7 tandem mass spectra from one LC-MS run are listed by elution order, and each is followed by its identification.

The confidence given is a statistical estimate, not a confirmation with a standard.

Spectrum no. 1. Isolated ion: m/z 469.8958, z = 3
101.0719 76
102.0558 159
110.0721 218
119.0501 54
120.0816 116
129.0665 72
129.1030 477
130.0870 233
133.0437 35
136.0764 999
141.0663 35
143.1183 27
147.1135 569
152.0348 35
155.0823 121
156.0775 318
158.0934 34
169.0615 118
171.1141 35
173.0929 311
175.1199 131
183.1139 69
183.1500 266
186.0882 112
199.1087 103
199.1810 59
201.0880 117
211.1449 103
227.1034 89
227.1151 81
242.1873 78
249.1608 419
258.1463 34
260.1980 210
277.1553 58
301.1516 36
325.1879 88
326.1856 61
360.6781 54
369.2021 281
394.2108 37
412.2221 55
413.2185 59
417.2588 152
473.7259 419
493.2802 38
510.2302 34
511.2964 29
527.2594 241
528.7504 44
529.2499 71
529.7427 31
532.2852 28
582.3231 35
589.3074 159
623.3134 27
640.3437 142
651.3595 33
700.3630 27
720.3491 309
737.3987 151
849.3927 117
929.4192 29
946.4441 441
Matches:
- YLGQPEMGDKNR	almost certain
Marked peaks:
101.0719 76 imm(Q)
102.0558 159 imm(E)
110.0721 218 unknown
119.0501 54 unknown
120.0816 116 unknown
129.0665 72 unknown
129.1030 477 unknown
130.0870 233 unknown
133.0437 35 unknown
136.0764 999 imm(Y)
141.0663 35 unknown
143.1183 27 unknown
147.1135 569 unknown
152.0348 35 unknown
155.0823 121 unknown
156.0775 318 unknown
158.0934 34 y1-NH3
169.0615 118 unknown
171.1141 35 unknown
173.0929 311 unknown
175.1199 131 y1
183.1139 69 unknown
183.1500 266 unknown
186.0882 112 unknown
199.1087 103 unknown
199.1810 59 unknown
201.0880 117 unknown
211.1449 103 unknown
227.1034 89 unknown
227.1151 81 unknown
242.1873 78 unknown
249.1608 419 a2
258.1463 34 unknown
260.1980 210 unknown
277.1553 58 b2
301.1516 36 GDK internal
325.1879 88 unknown
326.1856 61 unknown
360.6781 54 y6^2
369.2021 281 unknown
394.2108 37 unknown
412.2221 55 unknown
413.2185 59 unknown
417.2588 152 y3
473.7259 419 y8^2
493.2802 38 unknown
510.2302 34 unknown
511.2964 29 unknown
527.2594 241 unknown
528.7504 44 y9-H2O^2
529.2499 71 unknown
529.7427 31 unknown
532.2852 28 y4
582.3231 35 unknown
589.3074 159 y5
623.3134 27 unknown
640.3437 142 unknown
651.3595 33 unknown
700.3630 27 unknown
720.3491 309 y6
737.3987 151 unknown
849.3927 117 y7
929.4192 29 y8-NH3
946.4441 441 y8

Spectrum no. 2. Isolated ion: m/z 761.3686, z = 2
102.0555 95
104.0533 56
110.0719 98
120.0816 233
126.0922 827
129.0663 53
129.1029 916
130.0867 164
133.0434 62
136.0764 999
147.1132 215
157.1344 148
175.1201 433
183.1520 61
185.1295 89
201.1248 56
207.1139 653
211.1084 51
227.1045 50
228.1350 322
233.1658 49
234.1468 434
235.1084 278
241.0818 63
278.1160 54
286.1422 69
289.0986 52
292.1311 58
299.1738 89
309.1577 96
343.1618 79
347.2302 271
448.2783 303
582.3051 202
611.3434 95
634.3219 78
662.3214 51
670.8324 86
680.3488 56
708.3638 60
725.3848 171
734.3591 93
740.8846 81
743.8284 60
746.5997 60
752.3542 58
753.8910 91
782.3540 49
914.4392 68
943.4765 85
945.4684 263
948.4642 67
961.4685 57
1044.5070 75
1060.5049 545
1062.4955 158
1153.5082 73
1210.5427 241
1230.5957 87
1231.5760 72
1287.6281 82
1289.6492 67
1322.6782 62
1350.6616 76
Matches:
- YAGK(ac)DGYNYTLSK	highly likely
Marked peaks:
102.0555 95 unknown
104.0533 56 unknown
110.0719 98 unknown
120.0816 233 unknown
126.0922 827 imm(K(ac)-NH3)
129.0663 53 AG internal
129.1029 916 y1-H2O
130.0867 164 y1-NH3
133.0434 62 unknown
136.0764 999 imm(Y)
147.1132 215 y1
157.1344 148 unknown
175.1201 433 unknown
183.1520 61 unknown
185.1295 89 unknown
201.1248 56 LS internal
207.1139 653 a2
211.1084 51 unknown
227.1045 50 unknown
228.1350 322 GK(ac) internal
233.1658 49 unknown
234.1468 434 y2
235.1084 278 b2
241.0818 63 unknown
278.1160 54 YN internal
286.1422 69 K(ac)D internal
289.0986 52 unknown
292.1311 58 b3
299.1738 89 AGK(ac) internal
309.1577 96 unknown
343.1618 79 GK(ac)D internal
347.2302 271 y3
448.2783 303 y4
582.3051 202 unknown
611.3434 95 y5
634.3219 78 unknown
662.3214 51 unknown
670.8324 86 y12-H2O^2
680.3488 56 unknown
708.3638 60 y6-NH3
725.3848 171 y6
734.3591 93 unknown
740.8846 81 unknown
743.8284 60 unknown
746.5997 60 unknown
752.3542 58 precursor-H2O^2
753.8910 91 unknown
782.3540 49 unknown
914.4392 68 unknown
943.4765 85 unknown
945.4684 263 y8
948.4642 67 unknown
961.4685 57 unknown
1044.5070 75 unknown
1060.5049 545 y9
1062.4955 158 unknown
1153.5082 73 unknown
1210.5427 241 unknown
1230.5957 87 y10
1231.5760 72 unknown
1287.6281 82 y11
1289.6492 67 unknown
1322.6782 62 unknown
1350.6616 76 unknown

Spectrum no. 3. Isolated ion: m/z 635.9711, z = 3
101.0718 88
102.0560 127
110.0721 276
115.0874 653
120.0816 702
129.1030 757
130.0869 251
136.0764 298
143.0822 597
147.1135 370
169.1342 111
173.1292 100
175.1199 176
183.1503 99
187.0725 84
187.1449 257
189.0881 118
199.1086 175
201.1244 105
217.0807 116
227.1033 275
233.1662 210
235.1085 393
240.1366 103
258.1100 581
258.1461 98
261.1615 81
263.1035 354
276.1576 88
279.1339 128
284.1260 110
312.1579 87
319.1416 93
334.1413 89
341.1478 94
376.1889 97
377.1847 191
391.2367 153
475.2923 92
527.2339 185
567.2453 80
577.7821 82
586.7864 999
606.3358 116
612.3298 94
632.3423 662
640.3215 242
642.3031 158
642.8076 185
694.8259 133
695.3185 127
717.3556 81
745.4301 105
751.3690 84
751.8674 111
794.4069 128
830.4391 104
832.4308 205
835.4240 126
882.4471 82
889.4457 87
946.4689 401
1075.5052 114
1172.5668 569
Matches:
- AADFLSEPEGGPEMAKEK	almost certain
Marked peaks:
101.0718 88 unknown
102.0560 127 imm(E)
110.0721 276 unknown
115.0874 653 a2
120.0816 702 imm(F)
129.1030 757 y1-H2O
130.0869 251 y1-NH3
136.0764 298 unknown
143.0822 597 b2
147.1135 370 y1
169.1342 111 unknown
173.1292 100 LS-CO internal
175.1199 176 unknown
183.1503 99 unknown
187.0725 84 AD internal
187.1449 257 unknown
189.0881 118 unknown
199.1086 175 EP-CO internal
201.1244 105 LS internal
217.0807 116 unknown
227.1033 275 EP internal
233.1662 210 FL-CO internal
235.1085 393 DF-CO internal
240.1366 103 unknown
258.1100 581 b3
258.1461 98 y2-H2O
261.1615 81 FL internal
263.1035 354 DF internal
276.1576 88 y2
279.1339 128 unknown
284.1260 110 PEG internal
312.1579 87 unknown
319.1416 93 unknown
334.1413 89 ADF internal
341.1478 94 PEGG internal
376.1889 97 DFL internal
377.1847 191 unknown
391.2367 153 unknown
475.2923 92 y4
527.2339 185 unknown
567.2453 80 PEGGPE internal
577.7821 82 y11-H2O^2
586.7864 999 y11^2
606.3358 116 y5
612.3298 94 unknown
632.3423 662 unknown
640.3215 242 unknown
642.3031 158 y12-H2O^2
642.8076 185 y12-H2O^2 iso1
694.8259 133 y13^2
695.3185 127 unknown
717.3556 81 y6-H2O
745.4301 105 unknown
751.3690 84 y14^2
751.8674 111 y14^2 iso1
794.4069 128 unknown
830.4391 104 unknown
832.4308 205 y7
835.4240 126 unknown
882.4471 82 unknown
889.4457 87 y8
946.4689 401 y9
1075.5052 114 y10
1172.5668 569 y11

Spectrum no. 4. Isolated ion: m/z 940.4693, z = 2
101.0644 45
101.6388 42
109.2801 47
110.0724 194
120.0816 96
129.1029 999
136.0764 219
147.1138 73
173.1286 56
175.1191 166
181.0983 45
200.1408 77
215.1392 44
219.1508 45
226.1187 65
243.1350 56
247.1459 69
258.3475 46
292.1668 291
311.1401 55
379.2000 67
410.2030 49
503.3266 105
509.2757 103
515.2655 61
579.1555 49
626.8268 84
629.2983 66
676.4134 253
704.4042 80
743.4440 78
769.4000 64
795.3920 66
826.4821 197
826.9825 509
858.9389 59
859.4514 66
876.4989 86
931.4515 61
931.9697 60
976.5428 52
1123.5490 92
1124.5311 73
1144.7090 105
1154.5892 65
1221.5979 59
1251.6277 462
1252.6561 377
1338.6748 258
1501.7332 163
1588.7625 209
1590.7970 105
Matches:
- YKSYSPYDMLESIRK	almost certain
Marked peaks:
101.0644 45 unknown
101.6388 42 unknown
109.2801 47 unknown
110.0724 194 unknown
120.0816 96 unknown
129.1029 999 y1-H2O
136.0764 219 imm(Y)
147.1138 73 y1
173.1286 56 unknown
175.1191 166 unknown
181.0983 45 unknown
200.1408 77 unknown
215.1392 44 unknown
219.1508 45 unknown
226.1187 65 unknown
243.1350 56 unknown
247.1459 69 unknown
258.3475 46 unknown
292.1668 291 b2
311.1401 55 unknown
379.2000 67 b3
410.2030 49 unknown
503.3266 105 y4
509.2757 103 unknown
515.2655 61 unknown
579.1555 49 unknown
626.8268 84 unknown
629.2983 66 b5
676.4134 253 unknown
704.4042 80 unknown
743.4440 78 unknown
769.4000 64 unknown
795.3920 66 unknown
826.4821 197 unknown
826.9825 509 unknown
858.9389 59 y14^2
859.4514 66 unknown
876.4989 86 y7
931.4515 61 precursor-H2O^2
931.9697 60 precursor-NH3^2
976.5428 52 unknown
1123.5490 92 unknown
1124.5311 73 unknown
1144.7090 105 unknown
1154.5892 65 y9
1221.5979 59 unknown
1251.6277 462 y10
1252.6561 377 unknown
1338.6748 258 y11
1501.7332 163 y12
1588.7625 209 y13
1590.7970 105 unknown

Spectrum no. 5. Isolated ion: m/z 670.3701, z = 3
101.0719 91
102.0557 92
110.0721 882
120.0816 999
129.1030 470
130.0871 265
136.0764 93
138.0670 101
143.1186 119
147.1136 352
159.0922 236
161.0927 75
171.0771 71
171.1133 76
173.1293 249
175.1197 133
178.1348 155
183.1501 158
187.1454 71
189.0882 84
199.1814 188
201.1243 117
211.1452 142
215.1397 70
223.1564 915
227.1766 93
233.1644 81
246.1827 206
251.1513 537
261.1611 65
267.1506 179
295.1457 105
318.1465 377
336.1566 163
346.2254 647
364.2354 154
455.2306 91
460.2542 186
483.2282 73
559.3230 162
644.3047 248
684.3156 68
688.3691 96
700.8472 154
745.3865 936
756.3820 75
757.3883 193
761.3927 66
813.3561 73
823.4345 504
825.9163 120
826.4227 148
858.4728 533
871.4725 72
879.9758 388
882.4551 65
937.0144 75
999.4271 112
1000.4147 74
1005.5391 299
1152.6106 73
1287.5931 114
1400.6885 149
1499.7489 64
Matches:
- HILPLTNDAERFNEIVK	highly likely
Marked peaks:
101.0719 91 unknown
102.0557 92 imm(E)
110.0721 882 imm(H)
120.0816 999 imm(F)
129.1030 470 y1-H2O
130.0871 265 y1-NH3
136.0764 93 unknown
138.0670 101 unknown
143.1186 119 unknown
147.1136 352 y1
159.0922 236 unknown
161.0927 75 unknown
171.0771 71 unknown
171.1133 76 unknown
173.1293 249 unknown
175.1197 133 unknown
178.1348 155 unknown
183.1501 158 LP-CO internal
187.1454 71 LT-CO internal
189.0882 84 unknown
199.1814 188 IL-CO internal
201.1243 117 unknown
211.1452 142 LP internal
215.1397 70 LT internal
223.1564 915 a2
227.1766 93 IL internal
233.1644 81 unknown
246.1827 206 y2
251.1513 537 b2
261.1611 65 unknown
267.1506 179 unknown
295.1457 105 unknown
318.1465 377 unknown
336.1566 163 unknown
346.2254 647 b3-H2O
364.2354 154 b3
455.2306 91 unknown
460.2542 186 unknown
483.2282 73 unknown
559.3230 162 unknown
644.3047 248 unknown
684.3156 68 unknown
688.3691 96 unknown
700.8472 154 unknown
745.3865 936 unknown
756.3820 75 unknown
757.3883 193 unknown
761.3927 66 b13^2
813.3561 73 unknown
823.4345 504 y14^2
825.9163 120 b14^2
826.4227 148 b14^2 iso1
858.4728 533 unknown
871.4725 72 y15-NH3^2
879.9758 388 y15^2
882.4551 65 b15^2
937.0144 75 unknown
999.4271 112 unknown
1000.4147 74 unknown
1005.5391 299 unknown
1152.6106 73 unknown
1287.5931 114 unknown
1400.6885 149 unknown
1499.7489 64 unknown

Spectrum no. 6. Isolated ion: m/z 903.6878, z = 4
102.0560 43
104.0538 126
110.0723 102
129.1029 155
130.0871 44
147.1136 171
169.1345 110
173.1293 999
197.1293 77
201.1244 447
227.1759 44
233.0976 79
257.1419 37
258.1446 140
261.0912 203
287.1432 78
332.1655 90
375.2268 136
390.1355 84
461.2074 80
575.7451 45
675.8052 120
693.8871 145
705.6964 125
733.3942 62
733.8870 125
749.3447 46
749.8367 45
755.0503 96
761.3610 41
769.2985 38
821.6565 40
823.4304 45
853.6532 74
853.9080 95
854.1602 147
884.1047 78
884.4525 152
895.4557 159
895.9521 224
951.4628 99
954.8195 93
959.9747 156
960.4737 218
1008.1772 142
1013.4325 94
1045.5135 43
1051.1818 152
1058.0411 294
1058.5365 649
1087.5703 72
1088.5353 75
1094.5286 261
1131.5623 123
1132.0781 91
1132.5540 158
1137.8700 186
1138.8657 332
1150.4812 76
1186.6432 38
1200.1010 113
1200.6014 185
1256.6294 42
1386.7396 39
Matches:
- SIMEEC(cam)GGVHIHFPVEGSGSDTVVIRGPSSDVEK	almost certain
Marked peaks:
102.0560 43 imm(E)
104.0538 126 imm(M)
110.0723 102 imm(H)
129.1029 155 y1-H2O
130.0871 44 y1-NH3
147.1136 171 y1
169.1345 110 PV-CO internal
173.1293 999 a2
197.1293 77 PV internal
201.1244 447 b2
227.1759 44 unknown
233.0976 79 ME-CO internal
257.1419 37 unknown
258.1446 140 y2-H2O
261.0912 203 ME internal
287.1432 78 unknown
332.1655 90 b3
375.2268 136 y3
390.1355 84 MEE internal
461.2074 80 b4
575.7451 45 unknown
675.8052 120 b12^2
693.8871 145 y13^2
705.6964 125 y21^3
733.3942 62 unknown
733.8870 125 unknown
749.3447 46 b13^2
749.8367 45 unknown
755.0503 96 unknown
761.3610 41 y7
769.2985 38 unknown
821.6565 40 unknown
823.4304 45 y16^2
853.6532 74 y32^4
853.9080 95 y32^4 iso1
854.1602 147 y32^4 iso2
884.1047 78 unknown
884.4525 152 unknown
895.4557 159 y18^2
895.9521 224 y18^2 iso1
951.4628 99 y19-NH3^2
954.8195 93 y28^3
959.9747 156 y19^2
960.4737 218 y19^2 iso1
1008.1772 142 y29^3
1013.4325 94 unknown
1045.5135 43 unknown
1051.1818 152 y30^3
1058.0411 294 y21^2
1058.5365 649 y21^2 iso1
1087.5703 72 y10
1088.5353 75 unknown
1094.5286 261 unknown
1131.5623 123 y22^2
1132.0781 91 unknown
1132.5540 158 unknown
1137.8700 186 y32^3
1138.8657 332 unknown
1150.4812 76 unknown
1186.6432 38 y11
1200.1010 113 y23^2
1200.6014 185 y23^2 iso1
1256.6294 42 y24^2
1386.7396 39 y13

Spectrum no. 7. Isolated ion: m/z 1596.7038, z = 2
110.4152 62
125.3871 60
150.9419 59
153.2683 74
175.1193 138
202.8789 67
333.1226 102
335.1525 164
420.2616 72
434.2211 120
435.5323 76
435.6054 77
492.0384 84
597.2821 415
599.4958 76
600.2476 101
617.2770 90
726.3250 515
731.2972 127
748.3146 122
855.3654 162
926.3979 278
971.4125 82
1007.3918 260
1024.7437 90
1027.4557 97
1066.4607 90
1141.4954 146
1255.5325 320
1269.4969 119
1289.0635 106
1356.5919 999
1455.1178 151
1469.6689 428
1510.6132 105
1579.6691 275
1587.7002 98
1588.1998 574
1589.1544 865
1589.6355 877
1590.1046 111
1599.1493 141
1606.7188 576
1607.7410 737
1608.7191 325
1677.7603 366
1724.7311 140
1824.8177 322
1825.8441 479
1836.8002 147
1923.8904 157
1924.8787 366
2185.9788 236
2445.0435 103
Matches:
- VGQSMNMGSDFDVFAHITNNTAEEYVC(cam)R	almost certain
Marked peaks:
110.4152 62 unknown
125.3871 60 unknown
150.9419 59 unknown
153.2683 74 unknown
175.1193 138 y1
202.8789 67 unknown
333.1226 102 SMN internal
335.1525 164 y2
420.2616 72 unknown
434.2211 120 y3
435.5323 76 unknown
435.6054 77 unknown
492.0384 84 unknown
597.2821 415 y4
599.4958 76 unknown
600.2476 101 b6-NH3
617.2770 90 b6
726.3250 515 y5
731.2972 127 b7-NH3
748.3146 122 b7
855.3654 162 y6
926.3979 278 y7
971.4125 82 unknown
1007.3918 260 b10
1024.7437 90 unknown
1027.4557 97 y8
1066.4607 90 unknown
1141.4954 146 y9
1255.5325 320 y10
1269.4969 119 b12
1289.0635 106 unknown
1356.5919 999 y11
1455.1178 151 unknown
1469.6689 428 y12
1510.6132 105 unknown
1579.6691 275 unknown
1587.7002 98 precursor-H2O^2
1588.1998 574 precursor-NH3^2
1589.1544 865 unknown
1589.6355 877 unknown
1590.1046 111 unknown
1599.1493 141 unknown
1606.7188 576 y13
1607.7410 737 unknown
1608.7191 325 unknown
1677.7603 366 y14
1724.7311 140 unknown
1824.8177 322 y15
1825.8441 479 unknown
1836.8002 147 b17
1923.8904 157 y16
1924.8787 366 unknown
2185.9788 236 y18
2445.0435 103 y21

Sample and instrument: Material from Homo sapiens was analysed. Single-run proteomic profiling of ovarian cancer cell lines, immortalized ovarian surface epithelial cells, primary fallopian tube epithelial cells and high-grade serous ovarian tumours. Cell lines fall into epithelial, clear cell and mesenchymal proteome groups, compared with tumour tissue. Digest: trypsin. The method of fragmentation was HCD.